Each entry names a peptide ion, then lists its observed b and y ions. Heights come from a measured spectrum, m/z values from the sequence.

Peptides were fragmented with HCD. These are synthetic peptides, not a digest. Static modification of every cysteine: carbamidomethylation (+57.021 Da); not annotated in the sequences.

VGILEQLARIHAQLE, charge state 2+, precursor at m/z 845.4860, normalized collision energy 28
1. 148.060;4 (y1)
2. 261.145;10 (y2)
3. 270.181;13 (b3)
4. 383.265;3 (b4)
5. 389.203;9 (y3)
6. 460.240;12 (y4)
7. 490.798;2 (b9^2)
8. 512.308;4 (b5)
9. 597.299;22 (y5)
10. 615.870;20 (b11^2)
11. 640.366;4 (b6)
12. 651.388;27 (b12^2)
13. 654.357;4 (y11^2)
14. 710.383;7 (y6)
15. 710.899;12 (y12^2)
16. 715.417;100 (b13^2)
17. 753.451;3 (b7)
18. 767.441;4 (y13^2)
19. 771.959;59 (b14^2)
20. 795.952;5 (y14^2)
21. 824.488;2 (b8)
22. 866.484;9 (y7)
23. 937.521;12 (y8)
24. 980.589;9 (b9)
25. 1050.605;7 (y9)
26. 1093.673;18 (b10)
27. 1178.664;8 (y10)
28. 1230.732;18 (b11)
29. 1301.769;11 (b12)
30. 1307.707;8 (y11)
31. 1420.791;3 (y12)

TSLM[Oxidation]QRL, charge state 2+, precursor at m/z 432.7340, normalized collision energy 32
1. 132.102;3 (y1)
2. 189.087;31 (b2)
3. 282.152;7 (y4^2)
4. 288.203;9 (y2)
5. 302.171;3 (b3)
6. 338.694;12 (y5^2)
7. 367.187;1 (b6^2)
8. 382.210;5 (y6^2)
9. 416.262;45 (y3)
10. 563.297;100 (y4)
11. 676.381;57 (y5)
12. 763.413;28 (y6)

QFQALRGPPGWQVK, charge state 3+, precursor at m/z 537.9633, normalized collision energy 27
1. 147.113;12 (y1)
2. 246.181;7 (y2)
3. 276.134;11 (b2)
4. 357.700;1 (y6^2)
5. 374.240;2 (y3)
6. 404.193;1 (b3)
7. 406.227;6 (y7^2)
8. 512.788;33 (y9^2)
9. 560.319;2 (y4)
10. 569.330;41 (y10^2)
11. 604.849;100 (y11^2)
12. 617.341;10 (y5)
13. 619.825;1 (b11^2)
14. 668.878;75 (y12^2)
15. 714.393;40 (y6)
16. 733.389;2 (b13^2)
17. 742.412;18 (y13^2)
18. 801.437;1 (b7)
19. 811.446;4 (y7)
20. 868.468;6 (y8)

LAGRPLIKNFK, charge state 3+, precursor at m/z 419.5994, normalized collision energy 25
1. 147.113;1 (y1)
2. 185.128;5 (b2)
3. 294.181;1 (y2)
4. 408.224;2 (y3)
5. 536.319;3 (y4)
6. 536.835;49 (y9^2)
7. 572.353;100 (y10^2)
8. 608.388;3 (b6)
9. 859.540;1 (y7)

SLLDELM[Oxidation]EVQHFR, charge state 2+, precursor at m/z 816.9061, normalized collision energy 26
1. 175.119;29 (y1)
2. 201.123;53 (b2)
3. 314.207;14 (b3)
4. 322.187;39 (y2)
5. 429.234;18 (b4)
6. 459.246;69 (y3)
7. 538.271;9 (y8^2)
8. 558.277;30 (b5)
9. 587.305;66 (y4)
10. 602.793;36 (y9^2)
11. 660.306;37 (y10^2)
12. 671.361;20 (b6)
13. 686.373;41 (y5)
14. 716.848;100 (y11^2)
15. 773.390;12 (y12^2)
16. 815.416;40 (y6)
17. 818.396;8 (b7)
18. 947.439;7 (b8)
19. 962.451;56 (y7)
20. 1046.507;17 (b9)
21. 1075.535;44 (y8)
22. 1204.578;18 (y9)
23. 1311.625;14 (b11)
24. 1319.605;45 (y10)
25. 1432.689;17 (y11)

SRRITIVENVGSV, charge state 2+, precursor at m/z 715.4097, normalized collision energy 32
1. 118.086;11 (y1)
2. 205.118;26 (y2)
3. 262.140;13 (y3)
4. 361.208;9 (y4)
5. 400.242;6 (b3)
6. 413.767;16 (b7^2)
7. 478.288;96 (b8^2)
8. 535.309;100 (b9^2)
9. 584.844;50 (b10^2)
10. 613.354;63 (b11^2)
11. 656.870;59 (b12^2)
12. 727.457;7 (b6)
13. 826.526;8 (b7)
14. 955.568;9 (b8)
15. 1069.611;18 (b9)

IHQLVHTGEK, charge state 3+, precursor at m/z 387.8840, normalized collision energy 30
1. 147.113;100 (y1)
2. 251.150;99 (b2)
3. 286.145;9 (y5^2)
4. 333.177;29 (y3)
5. 379.209;47 (b3)
6. 434.225;76 (y4)
7. 492.293;23 (b4)
8. 524.780;41 (y9^2)
9. 571.283;47 (y5)
10. 591.361;20 (b5)
11. 670.352;17 (y6)
12. 783.436;22 (y7)
13. 911.495;7 (y8)

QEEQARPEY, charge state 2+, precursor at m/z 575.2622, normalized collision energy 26
1. 182.081;37 (y1)
2. 258.108;45 (b2)
3. 311.124;3 (y2)
4. 382.190;11 (y6^2)
5. 387.151;25 (b3)
6. 408.177;93 (y3)
7. 446.712;8 (y7^2)
8. 484.725;18 (b8^2)
9. 511.233;1 (y8^2)
10. 515.210;4 (b4)
11. 564.278;85 (y4)
12. 586.247;4 (b5)
13. 635.315;100 (y5)
14. 742.348;22 (b6)
15. 763.373;49 (y6)
16. 892.416;76 (y7)
17. 968.443;2 (b8)
18. 1021.458;13 (y8)

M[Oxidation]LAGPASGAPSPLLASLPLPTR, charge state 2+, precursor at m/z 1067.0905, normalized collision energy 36
1. 175.119;5 (y1)
2. 261.127;22 (b2)
3. 332.164;18 (b3)
4. 373.219;12 (y3)
5. 389.185;4 (b4)
6. 583.356;27 (y5)
7. 696.440;6 (y6)
8. 783.472;13 (y7)
9. 854.509;12 (y8)
10. 967.594;9 (y9)
11. 1080.678;1 (y10)
12. 1177.730;19 (y11)
13. 1264.762;7 (y12)
14. 1361.815;100 (y13)
15. 1432.852;10 (y14)
16. 1489.874;29 (y15)
17. 1576.906;20 (y16)
18. 1744.996;10 (y18)
19. 1802.017;9 (y19)
20. 1873.054;2 (y20)

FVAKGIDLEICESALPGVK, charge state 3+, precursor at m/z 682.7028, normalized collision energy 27
1. 147.113;9 (y1)
2. 246.181;3 (y2)
3. 247.144;15 (b2)
4. 303.203;4 (y3)
5. 318.181;2 (b3)
6. 400.255;100 (y4)
7. 422.750;8 (b8^2)
8. 480.745;31 (y9^2)
9. 487.271;15 (b9^2)
10. 503.298;2 (b5)
11. 513.340;22 (y5)
12. 537.287;12 (y10^2)
13. 543.813;5 (b10^2)
14. 584.377;21 (y6)
15. 616.382;11 (b6)
16. 623.829;2 (b11^2)
17. 671.409;69 (y7)
18. 688.350;3 (b12^2)
19. 731.409;16 (b7)
20. 731.866;2 (b13^2)
21. 767.385;3 (b14^2)
22. 800.451;72 (y8)
23. 844.493;20 (b8)
24. 900.482;6 (y17^2)
25. 960.482;90 (y9)
26. 973.535;99 (b9)
27. 1073.566;19 (y10)
28. 1086.619;36 (b10)
29. 1246.650;3 (b11)

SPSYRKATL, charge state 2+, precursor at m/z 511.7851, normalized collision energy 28
1. 185.092;26 (b2)
2. 233.150;26 (y2)
3. 272.124;5 (b3)
4. 395.714;16 (b7^2)
5. 419.743;26 (y7^2)
6. 446.238;53 (b8^2)
7. 468.269;100 (y8^2)
8. 588.383;5 (y5)
9. 719.383;11 (b6)
10. 751.446;21 (y6)
11. 790.421;26 (b7)
12. 838.478;68 (y7)